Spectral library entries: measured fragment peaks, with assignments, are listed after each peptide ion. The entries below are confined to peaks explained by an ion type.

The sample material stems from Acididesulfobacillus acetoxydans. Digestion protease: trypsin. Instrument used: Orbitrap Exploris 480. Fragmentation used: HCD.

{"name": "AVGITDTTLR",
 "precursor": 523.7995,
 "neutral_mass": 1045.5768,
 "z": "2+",
 "m_z": [876.4839, 143.1188, 706.3770, 514.7901, 175.1204, 171.1133, 228.1363, 605.3254, 490.3009, 288.2056, 429.7379, 129.1147],
 "rel": [100, 92, 82, 59, 57, 39, 31, 14, 11, 11, 10, 9],
 "ion": ["y8", "a2", "y6", "precursor-H2O^2", "y1", "b2", "b3", "y5", "y4", "y2", "y8-H2O^2", "imm R"]}
Estimated confidence: 0.99